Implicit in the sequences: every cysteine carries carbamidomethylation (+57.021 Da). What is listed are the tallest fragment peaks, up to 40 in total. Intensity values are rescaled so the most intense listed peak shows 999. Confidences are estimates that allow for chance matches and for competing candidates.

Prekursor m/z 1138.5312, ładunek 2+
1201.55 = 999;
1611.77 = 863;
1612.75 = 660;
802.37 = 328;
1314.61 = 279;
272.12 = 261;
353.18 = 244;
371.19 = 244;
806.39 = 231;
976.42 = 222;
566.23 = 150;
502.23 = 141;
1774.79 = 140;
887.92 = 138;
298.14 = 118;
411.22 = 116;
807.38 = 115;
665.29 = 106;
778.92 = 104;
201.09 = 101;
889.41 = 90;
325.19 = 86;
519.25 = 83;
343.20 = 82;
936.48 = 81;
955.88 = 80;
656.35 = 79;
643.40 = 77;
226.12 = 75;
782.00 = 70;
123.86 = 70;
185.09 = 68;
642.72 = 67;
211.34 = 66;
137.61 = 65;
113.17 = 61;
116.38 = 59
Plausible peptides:
* EAAVMYPAELPQSSPADSEQR (confidence 99%)
Theoretical neutral mass: 2275.0427 Da
Matched intensity: 69%
Source protein: Protein Shroom1 (SHROOM1, Q2M3G4)
Order not fixed by the main ion series: E1-A2, P7-E9, P11-Q12, P15-D17, S18-R21
Fragment assignments: 519.25 [y4]; 802.37 [y7]; 889.41 [y8]; 976.42 [y9]; 1201.55 [y11]; 1314.61 [y12]; 1611.77 [y15]; 806.39 [y15++]; 887.92 [y16++]; 201.09 [b2]; 272.12 [b3]; 371.19 [b4]; 502.23 [b5]; 665.29 [b6]; 353.18 [b4-H2O]; 343.20 [a4]; 226.12 [internal PQ]; 298.14 [internal PAE]; 411.22 [internal PAEL]

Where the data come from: Material from Homo sapiens was analysed. Sample details: method: Q Exactive, LC-MS/MS. Protein digestion was performed with trypsin. The experiment used HCD for fragmentation.